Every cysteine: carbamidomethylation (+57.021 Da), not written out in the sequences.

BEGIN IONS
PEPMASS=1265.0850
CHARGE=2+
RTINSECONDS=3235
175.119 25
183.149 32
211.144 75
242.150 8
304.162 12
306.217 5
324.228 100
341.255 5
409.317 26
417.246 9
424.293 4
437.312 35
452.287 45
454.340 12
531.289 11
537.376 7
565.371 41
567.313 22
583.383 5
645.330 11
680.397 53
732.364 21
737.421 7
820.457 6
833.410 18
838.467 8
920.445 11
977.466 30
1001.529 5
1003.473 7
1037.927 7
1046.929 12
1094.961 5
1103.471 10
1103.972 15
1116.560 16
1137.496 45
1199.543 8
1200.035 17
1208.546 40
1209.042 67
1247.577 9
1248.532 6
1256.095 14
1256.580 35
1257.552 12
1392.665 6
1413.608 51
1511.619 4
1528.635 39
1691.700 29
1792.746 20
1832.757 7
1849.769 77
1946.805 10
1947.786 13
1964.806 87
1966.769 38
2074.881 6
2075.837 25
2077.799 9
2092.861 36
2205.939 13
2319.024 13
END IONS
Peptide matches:
#1 IPLLQN[+0.9840]GTYDFECGSTSNNLER (confidence 0.99)
PTMs: deamidation on N6
Molecular formula: C107H165N29O40S
Error: +2.6 ppm
Explained intensity: 90%
Bonds covered: 20 of 21
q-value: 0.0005
Source protein: Glutamate/aspartate ABC transporter substrate-binding protein (GPY51_11870, A0A6L9JJC4)
Measured neutral mass: 2528.155 Da
Stretches of unproven order: F11-E12
Annotation: y1 = 175.119, a2 = 183.149, b2 = 211.144, internal LQ = 242.150, y2 = 304.162, b3-H2O = 306.217, b3 = 324.228, a4 = 409.317, y3 = 417.246, b4 = 437.312, internal PLLQ = 452.287, y4 = 531.289, a5 = 537.376, b5 = 565.371, internal PLLQN[+0.9840] = 567.313, y5 = 645.330, b6 = 680.397, y6 = 732.364, b7 = 737.421, b8-H2O = 820.457, y7 = 833.410, b8 = 838.467, y8 = 920.445, y9 = 977.466, b9 = 1001.529, y18-H2O++ = 1037.927, y18++ = 1046.929, y19-NH3++ = 1094.961, y19++ = 1103.471, y19++ iso1 = 1103.972, b10 = 1116.560, y10 = 1137.496, y21-H2O++ = 1199.543, y21-NH3++ = 1200.035, y21++ = 1208.546, y21++ iso1 = 1209.042, y11-H2O = 1248.532, prec-NH3++ = 1256.580, b12 = 1392.665, y12 = 1413.608, y13-NH3 = 1511.619, y13 = 1528.635, y14 = 1691.700, y15 = 1792.746, y16 = 1849.769, y17 = 1964.806, y18-NH3 = 2075.837, y18 = 2092.861, y19 = 2205.939, y20 = 2319.024

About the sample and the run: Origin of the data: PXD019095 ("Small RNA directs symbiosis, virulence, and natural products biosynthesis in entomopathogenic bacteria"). Sampled organism(s): Photorhabdus laumondii. Cleavage enzyme: trypsin. Instrument of acquisition: Q Exactive.